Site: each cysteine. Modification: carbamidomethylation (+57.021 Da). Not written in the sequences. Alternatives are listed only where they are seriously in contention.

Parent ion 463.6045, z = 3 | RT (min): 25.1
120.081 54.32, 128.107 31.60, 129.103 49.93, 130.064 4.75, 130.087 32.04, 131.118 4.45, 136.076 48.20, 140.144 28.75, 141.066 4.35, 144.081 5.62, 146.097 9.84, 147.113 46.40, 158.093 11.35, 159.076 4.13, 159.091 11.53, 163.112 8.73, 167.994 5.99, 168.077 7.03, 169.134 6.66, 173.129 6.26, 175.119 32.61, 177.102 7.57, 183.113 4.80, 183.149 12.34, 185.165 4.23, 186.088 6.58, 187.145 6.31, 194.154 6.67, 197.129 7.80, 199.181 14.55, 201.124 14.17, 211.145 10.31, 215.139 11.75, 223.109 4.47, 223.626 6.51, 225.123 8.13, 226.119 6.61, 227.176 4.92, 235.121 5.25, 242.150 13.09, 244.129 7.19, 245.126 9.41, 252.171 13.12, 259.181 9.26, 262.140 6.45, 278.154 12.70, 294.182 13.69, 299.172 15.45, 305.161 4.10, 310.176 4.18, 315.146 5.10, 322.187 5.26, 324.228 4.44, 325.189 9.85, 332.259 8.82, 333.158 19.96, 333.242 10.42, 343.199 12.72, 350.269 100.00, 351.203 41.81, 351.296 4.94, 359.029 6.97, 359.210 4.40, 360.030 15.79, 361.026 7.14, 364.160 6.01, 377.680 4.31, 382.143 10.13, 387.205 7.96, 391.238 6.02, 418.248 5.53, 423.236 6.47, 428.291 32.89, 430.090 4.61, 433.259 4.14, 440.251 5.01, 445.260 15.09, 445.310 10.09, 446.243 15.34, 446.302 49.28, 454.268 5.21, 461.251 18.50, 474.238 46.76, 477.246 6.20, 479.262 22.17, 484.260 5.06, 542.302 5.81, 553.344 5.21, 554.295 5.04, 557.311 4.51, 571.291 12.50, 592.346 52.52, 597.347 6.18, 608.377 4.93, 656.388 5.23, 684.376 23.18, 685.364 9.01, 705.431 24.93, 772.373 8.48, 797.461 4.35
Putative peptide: DKVMPLIIQGFK (very high, 99%)
PTMs: none
Molecular formula: C65H109N15O16S
Explained intensity: 39%
Protein's organism: Homo sapiens
Peak identities:
147.11  y1
294.18  y2
351.20  y3
479.26  y4
592.35  y5
705.43  y6
244.13  b2
343.20  b3
474.24  b4
571.29  b5
684.38  b6
797.46  b7
129.10  y1-H2O
130.09  y1-NH3
461.25  y4-H2O
226.12  b2-H2O
325.19  b3-H2O
446.24  a4
299.17  int. IQG
324.23  int. PLI
333.16  int. QGF
359.21  int. KVM
120.08  imm F

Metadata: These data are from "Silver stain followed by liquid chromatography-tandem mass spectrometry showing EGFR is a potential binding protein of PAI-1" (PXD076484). Sample source (organism): Homo sapiens. The protease used was trypsin. The spectra come from Q Exactive Plus, and fragmentation was by HCD.